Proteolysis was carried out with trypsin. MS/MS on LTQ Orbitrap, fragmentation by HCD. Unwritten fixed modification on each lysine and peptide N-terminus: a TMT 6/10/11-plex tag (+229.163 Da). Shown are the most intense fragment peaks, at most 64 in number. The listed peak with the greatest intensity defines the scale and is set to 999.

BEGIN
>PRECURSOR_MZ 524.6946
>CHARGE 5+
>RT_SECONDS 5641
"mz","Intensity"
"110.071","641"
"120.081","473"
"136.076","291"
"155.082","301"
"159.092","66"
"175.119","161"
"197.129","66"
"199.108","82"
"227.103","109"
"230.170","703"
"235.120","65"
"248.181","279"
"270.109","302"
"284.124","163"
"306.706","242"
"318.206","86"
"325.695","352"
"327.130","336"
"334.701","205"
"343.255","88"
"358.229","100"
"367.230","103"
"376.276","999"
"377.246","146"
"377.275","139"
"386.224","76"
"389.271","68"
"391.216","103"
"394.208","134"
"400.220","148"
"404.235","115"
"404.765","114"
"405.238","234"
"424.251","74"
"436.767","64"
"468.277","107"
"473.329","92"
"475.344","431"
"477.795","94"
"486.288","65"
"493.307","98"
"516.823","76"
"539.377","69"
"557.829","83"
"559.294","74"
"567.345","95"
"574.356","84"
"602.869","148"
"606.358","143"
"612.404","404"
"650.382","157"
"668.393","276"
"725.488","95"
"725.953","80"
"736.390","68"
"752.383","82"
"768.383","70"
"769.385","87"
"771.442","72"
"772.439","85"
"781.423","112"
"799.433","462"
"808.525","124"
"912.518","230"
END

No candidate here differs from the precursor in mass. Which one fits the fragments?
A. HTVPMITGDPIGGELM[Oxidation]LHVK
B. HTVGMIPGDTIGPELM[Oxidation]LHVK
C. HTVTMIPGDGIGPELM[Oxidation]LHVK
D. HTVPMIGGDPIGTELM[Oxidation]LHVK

C
Counting the matched b and y ions gives 11 for A, 13 for B, 17 for C and 12 for D.

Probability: 99%
Explained peaks: 376.276 is y1 | 475.344 is y2 | 612.404 is y3 | 306.706 is y3(2+) | 725.488 is y4 | 436.767 is y5(2+) | 493.307 is y6(2+) | 557.829 is y7(2+) | 606.358 is y8(2+) | 367.230 is b1 | 468.277 is b2 | 567.345 is b3 | 668.393 is b4 | 334.701 is b4(2+) | 799.433 is b5 | 400.220 is b5(2+) | 912.518 is b6 | 808.525 is y5-CH4SO | 404.765 is y5-CH4SO(2+) | 574.356 is y8-CH4SO(2+) | 650.382 is b4-H2O | 325.695 is b4-H2O(2+) | 781.423 is b5-H2O | 391.216 is b5-H2O(2+) | 771.442 is a5 | 155.082 is PG internal | 199.108 is PE-CO internal | 227.103 is PE internal | 270.109 is PGD internal | 284.124 is GPE internal | 327.130 is PGDG internal | 110.071 is imm. H | 230.170 is cleaved tag